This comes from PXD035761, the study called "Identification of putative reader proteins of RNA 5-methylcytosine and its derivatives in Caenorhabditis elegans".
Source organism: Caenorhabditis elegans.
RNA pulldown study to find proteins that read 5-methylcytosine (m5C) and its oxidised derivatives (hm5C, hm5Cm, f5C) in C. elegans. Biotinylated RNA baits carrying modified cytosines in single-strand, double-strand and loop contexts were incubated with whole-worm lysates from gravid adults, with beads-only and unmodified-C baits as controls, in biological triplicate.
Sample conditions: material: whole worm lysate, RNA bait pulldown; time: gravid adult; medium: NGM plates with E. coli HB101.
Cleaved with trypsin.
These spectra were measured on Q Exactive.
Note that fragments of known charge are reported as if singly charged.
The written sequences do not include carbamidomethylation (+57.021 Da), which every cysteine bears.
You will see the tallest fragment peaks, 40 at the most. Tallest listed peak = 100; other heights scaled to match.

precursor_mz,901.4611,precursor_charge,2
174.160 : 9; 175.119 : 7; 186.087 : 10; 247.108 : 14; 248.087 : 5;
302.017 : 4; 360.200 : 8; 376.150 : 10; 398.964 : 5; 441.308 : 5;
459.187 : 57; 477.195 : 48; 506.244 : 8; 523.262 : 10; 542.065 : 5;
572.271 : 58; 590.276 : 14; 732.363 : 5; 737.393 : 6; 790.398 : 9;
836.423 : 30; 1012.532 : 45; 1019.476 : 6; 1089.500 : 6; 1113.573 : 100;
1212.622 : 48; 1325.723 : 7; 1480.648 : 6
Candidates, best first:
* (+26.02)-YGETLVTGFATIYGQR (90%)
PTMs: an acetaldehyde adduct on the N-terminus | Cleavages seen: 10 of 15 | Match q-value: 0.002
Annotation: 175.119 y1 | 186.087 internal-GQ | 247.108 b2 | 360.200 y3 | 376.150 b3 | 459.187 b4-H2O | 477.195 b4 | 523.262 y4 | 572.271 b5-H2O | 590.276 b5 | 737.393 y6 | 790.398 b7 | 1012.532 y9 | 1113.573 y10 | 1212.622 y11 | 1325.723 y12